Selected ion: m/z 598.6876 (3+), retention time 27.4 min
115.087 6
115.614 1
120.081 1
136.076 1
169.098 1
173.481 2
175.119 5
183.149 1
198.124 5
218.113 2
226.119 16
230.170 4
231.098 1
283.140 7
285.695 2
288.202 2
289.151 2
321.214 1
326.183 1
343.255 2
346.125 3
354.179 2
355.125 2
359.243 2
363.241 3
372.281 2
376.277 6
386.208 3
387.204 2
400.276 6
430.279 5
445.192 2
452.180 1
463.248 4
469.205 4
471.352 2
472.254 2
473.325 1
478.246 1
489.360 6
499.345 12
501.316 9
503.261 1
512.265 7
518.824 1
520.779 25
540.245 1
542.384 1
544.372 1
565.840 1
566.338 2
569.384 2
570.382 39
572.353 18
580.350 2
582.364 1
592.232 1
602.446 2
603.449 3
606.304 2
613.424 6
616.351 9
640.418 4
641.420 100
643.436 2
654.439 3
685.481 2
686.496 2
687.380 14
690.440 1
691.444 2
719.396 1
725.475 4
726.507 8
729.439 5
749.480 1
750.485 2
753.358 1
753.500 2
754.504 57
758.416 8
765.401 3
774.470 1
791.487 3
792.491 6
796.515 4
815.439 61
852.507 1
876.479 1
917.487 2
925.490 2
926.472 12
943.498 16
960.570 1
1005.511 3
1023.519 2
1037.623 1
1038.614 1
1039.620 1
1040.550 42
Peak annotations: 175.119 -> y1, 288.202 -> y2, 359.243 -> y3, 430.279 -> y4, 501.316 -> y5, 572.353 -> y6, 687.380 -> y7, 758.416 -> y8, 815.439 -> y9, 943.498 -> y10, 472.254 -> y10^2, 1040.550 -> y11, 520.779 -> y11^2, 400.276 -> b2, 499.345 -> b3, 570.382 -> b4, 641.420 -> b5, 754.504 -> b6, 925.490 -> y10-18, 926.472 -> y10-17, 463.248 -> y10-18^2, 1023.519 -> y11-17, 512.265 -> y11-17^2, 372.281 -> a2, 471.352 -> a3, 542.384 -> a4, 613.424 -> a5, 726.507 -> a6, 198.124 -> int(PQ-28), 226.119 -> int(PQ), 283.140 -> int(PQG), 354.179 -> int(PQGA), 469.205 -> int(PQGAD), 540.245 -> int(PQGADA), 230.170 -> cleaved tag
Plausible peptides:
1. [+229.1629]-GLVAALPQGADAAAAIR, very strong
PTMs: a TMT 6/10/11-plex tag on the N-terminus
Elemental formula: C76[13C]4H137N22[15N]O23
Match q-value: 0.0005
Source protein: Uncharacterized protein (CHLRE_17g703750v5, A0A2K3CP38)
Location: 1255-1271
Species: Chlamydomonas reinhardtii
Residues whose order the peaks leave open: G1-L2

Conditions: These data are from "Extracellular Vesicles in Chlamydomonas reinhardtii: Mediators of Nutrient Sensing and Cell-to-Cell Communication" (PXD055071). The sample analysed here came from Chlamydomonas reinhardtii. Sample details: material: extracellular vesicles from culture medium. The proteins were cleaved with trypsin. Measured on Orbitrap Fusion (HCD).